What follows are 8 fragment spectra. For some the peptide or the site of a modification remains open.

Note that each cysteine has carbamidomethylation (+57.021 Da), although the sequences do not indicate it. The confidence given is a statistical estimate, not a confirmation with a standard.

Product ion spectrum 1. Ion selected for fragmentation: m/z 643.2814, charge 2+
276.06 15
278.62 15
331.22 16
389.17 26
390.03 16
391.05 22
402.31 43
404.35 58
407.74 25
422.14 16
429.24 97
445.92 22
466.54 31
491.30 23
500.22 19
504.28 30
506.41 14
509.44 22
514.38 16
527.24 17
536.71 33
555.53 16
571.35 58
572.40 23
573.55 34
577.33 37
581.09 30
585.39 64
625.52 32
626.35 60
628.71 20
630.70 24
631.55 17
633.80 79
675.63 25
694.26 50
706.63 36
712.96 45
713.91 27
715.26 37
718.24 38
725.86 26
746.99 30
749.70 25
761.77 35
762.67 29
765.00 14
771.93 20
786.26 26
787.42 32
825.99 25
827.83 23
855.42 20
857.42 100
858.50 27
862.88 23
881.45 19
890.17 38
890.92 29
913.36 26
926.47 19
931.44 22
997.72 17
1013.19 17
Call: DWASLAAAASS[+79.9663]R (confidence 80%) / DWASLAAAAS[+79.9663]SR (confidence 20%)
Annotation (best match):
276.06 15 ?
278.62 15 ?
331.22 16 y3-H3PO4
389.17 26 ?
390.03 16 ?
391.05 22 ?
402.31 43 y4-H3PO4
404.35 58 ?
407.74 25 ?
422.14 16 ?
429.24 97 y3
445.92 22 ?
466.54 31 ?
491.30 23 ?
500.22 19 y4
504.28 30 ?
506.41 14 ?
509.44 22 ?
514.38 16 ?
527.24 17 ?
536.71 33 ?
555.53 16 ?
571.35 58 y5
572.40 23 y5 isotope
573.55 34 b5
577.33 37 ?
581.09 30 ?
585.39 64 ?
625.52 32 ?
626.35 60 b6-H2O
628.71 20 ?
630.70 24 ?
631.55 17 ?
633.80 79 ?
675.63 25 ?
694.26 50 ?
706.63 36 ?
712.96 45 ?
713.91 27 ?
715.26 37 b7
718.24 38 ?
725.86 26 ?
746.99 30 ?
749.70 25 ?
761.77 35 ?
762.67 29 ?
765.00 14 ?
771.93 20 ?
786.26 26 b8
787.42 32 ?
825.99 25 ?
827.83 23 ?
855.42 20 ?
857.42 100 b9
858.50 27 b9 isotope
862.88 23 ?
881.45 19 ?
890.17 38 ?
890.92 29 ?
913.36 26 y9
926.47 19 b10-H2O
931.44 22 ?
997.72 17 ?
1013.19 17 ?

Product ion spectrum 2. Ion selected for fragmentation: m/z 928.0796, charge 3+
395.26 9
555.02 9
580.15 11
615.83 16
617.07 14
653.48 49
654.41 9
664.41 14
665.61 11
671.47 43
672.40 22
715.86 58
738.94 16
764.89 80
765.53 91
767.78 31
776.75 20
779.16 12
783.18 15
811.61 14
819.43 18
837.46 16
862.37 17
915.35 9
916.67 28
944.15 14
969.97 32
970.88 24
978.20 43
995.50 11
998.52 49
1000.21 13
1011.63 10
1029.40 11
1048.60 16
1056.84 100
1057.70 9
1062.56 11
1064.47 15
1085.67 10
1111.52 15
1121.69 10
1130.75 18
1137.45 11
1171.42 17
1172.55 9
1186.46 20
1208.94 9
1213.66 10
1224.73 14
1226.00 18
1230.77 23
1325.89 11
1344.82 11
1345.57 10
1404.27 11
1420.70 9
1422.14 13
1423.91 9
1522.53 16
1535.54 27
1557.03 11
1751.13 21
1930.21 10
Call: EGEQARPS[+79.9663]PPPPDNPYAAYAAQYGR (confidence 99%)
Share of listed intensity explained: 34%
Annotation:
395.26 9 y3
555.02 9 ?
580.15 11 ?
615.83 16 ?
617.07 14 ?
653.48 49 b6-H2O or b12-H2O^2
654.41 9 ?
664.41 14 ?
665.61 11 ?
671.47 43 b6
672.40 22 b6 isotope
715.86 58 ?
738.94 16 ?
764.89 80 ?
765.53 91 ?
767.78 31 ?
776.75 20 b15-H3PO4^2
779.16 12 y14^2
783.18 15 ?
811.61 14 y7-NH3
819.43 18 ?
837.46 16 b8-H3PO4
862.37 17 ?
915.35 9 ?
916.67 28 ?
944.15 14 ?
969.97 32 ?
970.88 24 ?
978.20 43 b18^2
995.50 11 ?
998.52 49 ?
1000.21 13 ?
1011.63 10 ?
1029.40 11 ?
1048.60 16 ?
1056.84 100 y19^2
1057.70 9 ?
1062.56 11 ?
1064.47 15 ?
1085.67 10 ?
1111.52 15 b10-H2O
1121.69 10 ?
1130.75 18 b21^2
1137.45 11 ?
1171.42 17 ?
1172.55 9 ?
1186.46 20 ?
1208.94 9 ?
1213.66 10 y11-NH3
1224.73 14 ?
1226.00 18 ?
1230.77 23 y11
1325.89 11 ?
1344.82 11 y12
1345.57 10 ?
1404.27 11 ?
1420.70 9 b13-H2O
1422.14 13 ?
1423.91 9 ?
1522.53 16 ?
1535.54 27 ?
1557.03 11 y14
1751.13 21 y16
1930.21 10 ?

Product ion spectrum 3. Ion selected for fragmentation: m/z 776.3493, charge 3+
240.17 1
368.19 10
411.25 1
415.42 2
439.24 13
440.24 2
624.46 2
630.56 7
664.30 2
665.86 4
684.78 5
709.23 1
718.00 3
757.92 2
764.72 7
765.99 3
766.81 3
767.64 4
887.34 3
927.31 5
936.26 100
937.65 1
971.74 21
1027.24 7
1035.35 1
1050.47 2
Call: EQQAPNESLAPM[+15.9949]SVHPPS[+79.9663]PSK (confidence 45%) / EQQAPNESLAPM[+15.9949]SVHPPSPS[+79.9663]K (confidence 40%)
Annotation (best match):
240.17 1 ?
368.19 10 b3-H2O
411.25 1 ?
415.42 2 ?
439.24 13 b4-H2O
440.24 2 ?
624.46 2 ?
630.56 7 y11^2
664.30 2 ?
665.86 4 y12^2
684.78 5 ?
709.23 1 ?
718.00 3 ?
757.92 2 ?
764.72 7 ?
765.99 3 y14^2
766.81 3 ?
767.64 4 ?
887.34 3 ?
927.31 5 ?
936.26 100 y17^2
937.65 1 ?
971.74 21 y18^2
1027.24 7 ?
1035.35 1 ?
1050.47 2 ?

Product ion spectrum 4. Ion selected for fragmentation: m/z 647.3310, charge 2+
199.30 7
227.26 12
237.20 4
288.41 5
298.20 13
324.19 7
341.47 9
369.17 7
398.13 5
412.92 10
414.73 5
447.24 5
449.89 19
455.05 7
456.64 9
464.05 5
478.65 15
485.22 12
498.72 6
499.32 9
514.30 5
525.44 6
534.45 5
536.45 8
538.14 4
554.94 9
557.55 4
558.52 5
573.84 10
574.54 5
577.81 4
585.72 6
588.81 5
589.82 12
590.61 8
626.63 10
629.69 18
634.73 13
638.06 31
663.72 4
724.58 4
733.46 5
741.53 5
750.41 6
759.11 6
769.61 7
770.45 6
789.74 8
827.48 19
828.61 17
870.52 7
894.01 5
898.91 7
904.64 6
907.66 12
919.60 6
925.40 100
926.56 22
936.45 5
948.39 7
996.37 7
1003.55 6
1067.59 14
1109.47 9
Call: LLAAPSGSAAS[+79.9663]LR (confidence 75%) / LLAAPSGS[+79.9663]AASLR (confidence 20%)
Annotation (best match):
199.30 7 a2
227.26 12 b2
237.20 4 ?
288.41 5 y2
298.20 13 b3
324.19 7 ?
341.47 9 a4
369.17 7 b4
398.13 5 ?
412.92 10 ?
414.73 5 ?
447.24 5 ?
449.89 19 y10-H3PO4^2
455.05 7 ?
456.64 9 ?
464.05 5 ?
478.65 15 ?
485.22 12 ?
498.72 6 ?
499.32 9 y5-H3PO4
514.30 5 ?
525.44 6 ?
534.45 5 y11^2
536.45 8 ?
538.14 4 ?
554.94 9 ?
557.55 4 ?
558.52 5 ?
573.84 10 ?
574.54 5 ?
577.81 4 ?
585.72 6 ?
588.81 5 ?
589.82 12 ?
590.61 8 ?
626.63 10 ?
629.69 18 ?
634.73 13 ?
638.06 31 p-H2O^2
663.72 4 ?
724.58 4 ?
733.46 5 ?
741.53 5 y7
750.41 6 b9-H2O
759.11 6 ?
769.61 7 ?
770.45 6 ?
789.74 8 ?
827.48 19 y9-H3PO4
828.61 17 ?
870.52 7 ?
894.01 5 ?
898.91 7 ?
904.64 6 ?
907.66 12 ?
919.60 6 ?
925.40 100 y9
926.56 22 y9 isotope
936.45 5 ?
948.39 7 ?
996.37 7 ?
1003.55 6 ?
1067.59 14 y11
1109.47 9 ?

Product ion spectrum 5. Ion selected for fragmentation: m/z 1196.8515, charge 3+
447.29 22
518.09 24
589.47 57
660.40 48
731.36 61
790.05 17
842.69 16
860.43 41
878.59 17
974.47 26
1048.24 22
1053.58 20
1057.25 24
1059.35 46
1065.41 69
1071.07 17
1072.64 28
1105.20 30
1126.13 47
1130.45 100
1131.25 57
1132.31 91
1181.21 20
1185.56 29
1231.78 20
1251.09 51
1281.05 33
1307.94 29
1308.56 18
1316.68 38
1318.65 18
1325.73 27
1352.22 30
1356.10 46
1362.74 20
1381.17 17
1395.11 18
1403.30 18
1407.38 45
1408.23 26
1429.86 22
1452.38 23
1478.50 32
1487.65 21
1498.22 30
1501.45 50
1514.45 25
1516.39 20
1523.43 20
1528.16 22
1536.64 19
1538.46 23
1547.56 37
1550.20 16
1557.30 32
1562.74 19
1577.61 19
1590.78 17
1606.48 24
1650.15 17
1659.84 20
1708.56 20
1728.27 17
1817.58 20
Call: EAPPTPERPLAALS[+79.9663]YAS[+79.9663]SDDEEELEAAAASGQR (confidence 25%) / EAPPTPERPLAALS[+79.9663]YASS[+79.9663]DDEEELEAAAASGQR (confidence 25%) / EAPPTPERPLAALSYAS[+79.9663]S[+79.9663]DDEEELEAAAASGQR (confidence 15%) / EAPPTPERPLAALS[+79.9663]Y[+79.9663]ASSDDEEELEAAAASGQR (confidence 10%)
Annotation (best match):
447.29 22 y4
518.09 24 y5
589.47 57 y6
660.40 48 y7
731.36 61 y8
790.05 17 ?
842.69 16 ?
860.43 41 y9
878.59 17 b8
974.47 26 ?
1048.24 22 ?
1053.58 20 ?
1057.25 24 ?
1059.35 46 ?
1065.41 69 ?
1071.07 17 ?
1072.64 28 ?
1105.20 30 ?
1126.13 47 ?
1130.45 100 y31^3 or b21-H3PO4^2
1131.25 57 ?
1132.31 91 ?
1181.21 20 ?
1185.56 29 ?
1231.78 20 y12
1251.09 51 y23^2
1281.05 33 ?
1307.94 29 y24^2
1308.56 18 b23^2
1316.68 38 ?
1318.65 18 ?
1325.73 27 b13-H2O
1352.22 30 ?
1356.10 46 y25^2
1362.74 20 ?
1381.17 17 ?
1395.11 18 ?
1403.30 18 ?
1407.38 45 ?
1408.23 26 ?
1429.86 22 b25^2
1452.38 23 ?
1478.50 32 ?
1487.65 21 b28-H3PO4^2
1498.22 30 y28-H3PO4^2 or y27^2
1501.45 50 ?
1514.45 25 ?
1516.39 20 ?
1523.43 20 ?
1528.16 22 ?
1536.64 19 b28^2
1538.46 23 ?
1547.56 37 y28^2
1550.20 16 ?
1557.30 32 ?
1562.74 19 b29-H2O^2
1577.61 19 ?
1590.78 17 y15
1606.48 24 b30-H2O^2
1650.15 17 ?
1659.84 20 ?
1708.56 20 ?
1728.27 17 ?
1817.58 20 ?

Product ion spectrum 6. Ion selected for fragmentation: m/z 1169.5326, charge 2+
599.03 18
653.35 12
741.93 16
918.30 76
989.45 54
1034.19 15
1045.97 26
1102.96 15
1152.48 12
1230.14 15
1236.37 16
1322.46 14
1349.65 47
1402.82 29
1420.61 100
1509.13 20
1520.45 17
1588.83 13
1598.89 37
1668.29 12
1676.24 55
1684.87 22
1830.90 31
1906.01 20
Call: IDLETAVS[+79.9663]QAQIAWENQLND (confidence 80%) / IDLET[+79.9663]AVSQAQIAWENQLND (confidence 10%)
Annotation (best match):
599.03 18 ?
653.35 12 ?
741.93 16 ?
918.30 76 y7
989.45 54 y8
1034.19 15 ?
1045.97 26 ?
1102.96 15 ?
1152.48 12 ?
1230.14 15 ?
1236.37 16 b11
1322.46 14 b13-H3PO4
1349.65 47 b12
1402.82 29 ?
1420.61 100 b13
1509.13 20 ?
1520.45 17 ?
1588.83 13 b14-H2O
1598.89 37 ?
1668.29 12 ?
1676.24 55 ?
1684.87 22 ?
1830.90 31 ?
1906.01 20 ?

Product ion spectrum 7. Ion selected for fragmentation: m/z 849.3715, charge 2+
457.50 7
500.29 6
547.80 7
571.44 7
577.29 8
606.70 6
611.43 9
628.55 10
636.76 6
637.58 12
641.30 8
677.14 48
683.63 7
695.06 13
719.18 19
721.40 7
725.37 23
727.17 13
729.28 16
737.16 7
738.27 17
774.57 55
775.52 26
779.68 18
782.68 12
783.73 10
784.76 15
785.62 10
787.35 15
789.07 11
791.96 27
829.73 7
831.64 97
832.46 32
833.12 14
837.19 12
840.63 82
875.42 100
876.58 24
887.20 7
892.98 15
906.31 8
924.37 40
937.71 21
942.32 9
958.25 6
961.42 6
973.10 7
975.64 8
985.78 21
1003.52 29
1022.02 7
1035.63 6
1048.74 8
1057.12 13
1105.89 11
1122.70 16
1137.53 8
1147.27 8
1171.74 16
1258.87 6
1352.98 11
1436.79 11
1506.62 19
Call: [+42.0106]-SDT[+79.9663]PTAQTPQSSISR (confidence 85%) / [+42.0106]-SDTPT[+79.9663]AQTPQSSISR (confidence 5%) / [+42.0106]-S[+79.9663]DTPTAQTPQSSISR (confidence 5%)
Share of listed intensity explained: 42%
Annotation (best match):
457.50 7 ?
500.29 6 ?
547.80 7 ?
571.44 7 ?
577.29 8 ?
606.70 6 ?
611.43 9 ?
628.55 10 ?
636.76 6 y12^2
637.58 12 ?
641.30 8 ?
677.14 48 b6-H2O
683.63 7 ?
695.06 13 ?
719.18 19 ?
721.40 7 ?
725.37 23 b7-H3PO4
727.17 13 ?
729.28 16 ?
737.16 7 ?
738.27 17 ?
774.57 55 y7
775.52 26 y7 isotope
779.68 18 ?
782.68 12 ?
783.73 10 ?
784.76 15 y14^2
785.62 10 ?
787.35 15 ?
789.07 11 ?
791.96 27 ?
829.73 7 ?
831.64 97 ?
832.46 32 ?
833.12 14 ?
837.19 12 ?
840.63 82 p-H2O^2
875.42 100 y8
876.58 24 y8 isotope
887.20 7 ?
892.98 15 ?
906.31 8 b8-H2O
924.37 40 b8
937.71 21 ?
942.32 9 ?
958.25 6 ?
961.42 6 ?
973.10 7 ?
975.64 8 ?
985.78 21 ?
1003.52 29 y9
1022.02 7 ?
1035.63 6 ?
1048.74 8 ?
1057.12 13 ?
1105.89 11 ?
1122.70 16 ?
1137.53 8 ?
1147.27 8 ?
1171.74 16 ?
1258.87 6 ?
1352.98 11 ?
1436.79 11 ?
1506.62 19 b14-NH3

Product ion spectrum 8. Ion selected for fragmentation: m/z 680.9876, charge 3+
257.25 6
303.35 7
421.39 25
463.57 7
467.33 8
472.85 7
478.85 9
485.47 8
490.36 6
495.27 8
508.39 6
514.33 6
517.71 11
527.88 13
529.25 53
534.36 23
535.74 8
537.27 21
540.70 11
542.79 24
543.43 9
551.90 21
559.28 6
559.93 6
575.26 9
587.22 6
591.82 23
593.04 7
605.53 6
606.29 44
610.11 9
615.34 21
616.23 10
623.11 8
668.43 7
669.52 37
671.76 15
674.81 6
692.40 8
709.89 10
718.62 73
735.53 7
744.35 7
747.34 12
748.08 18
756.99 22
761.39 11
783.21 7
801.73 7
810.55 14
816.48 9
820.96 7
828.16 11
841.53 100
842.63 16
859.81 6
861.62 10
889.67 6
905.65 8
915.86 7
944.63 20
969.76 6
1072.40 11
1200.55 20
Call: TTS[+79.9663]HVPLQQQPSQPEAGR (confidence 55%) / TT[+79.9663]SHVPLQQQPSQPEAGR (confidence 30%) / T[+79.9663]TSHVPLQQQPSQPEAGR (confidence 10%)
Annotation (best match):
257.25 6 ?
303.35 7 ?
421.39 25 y8^2
463.57 7 ?
467.33 8 ?
472.85 7 b8^2
478.85 9 ?
485.47 8 y9^2
490.36 6 ?
495.27 8 ?
508.39 6 b5-H3PO4
514.33 6 ?
517.71 11 ?
527.88 13 b9-H2O^2
529.25 53 y5
534.36 23 ?
535.74 8 ?
537.27 21 ?
540.70 11 ?
542.79 24 ?
543.43 9 ?
551.90 21 b10-H3PO4^2
559.28 6 ?
559.93 6 ?
575.26 9 ?
587.22 6 ?
591.82 23 b10-H2O^2
593.04 7 ?
605.53 6 ?
606.29 44 b5
610.11 9 ?
615.34 21 ?
616.23 10 ?
623.11 8 ?
668.43 7 ?
669.52 37 y12^2
671.76 15 ?
674.81 6 ?
692.40 8 ?
709.89 10 ?
718.62 73 y13^2
735.53 7 ?
744.35 7 y7
747.34 12 ?
748.08 18 b13-H2O^2
756.99 22 b13^2
761.39 11 ?
783.21 7 ?
801.73 7 ?
810.55 14 ?
816.48 9 b7
820.96 7 b15-H3PO4^2
828.16 11 ?
841.53 100 y8
842.63 16 y8 isotope
859.81 6 ?
861.62 10 ?
889.67 6 ?
905.65 8 b16^2
915.86 7 ?
944.63 20 b8
969.76 6 ?
1072.40 11 b9
1200.55 20 b10

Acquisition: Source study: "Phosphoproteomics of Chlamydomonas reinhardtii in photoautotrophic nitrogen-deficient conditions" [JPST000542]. The study asks which phosphorylation events depend on the kinase TAR1 in Chlamydomonas reinhardtii under photoautotrophic nitrogen-deficient conditions with air containing 5% CO2. Wild type, the tar1-1 mutant and a third line (C1, probably a complemented line) were sampled at 0, 0.5 and 6 h, with four replicates each, for phosphoproteomics. The digestion used trypsin. For these measurements the instrument was LTQ Orbitrap. Fragment tolerance: 0.5 m/z.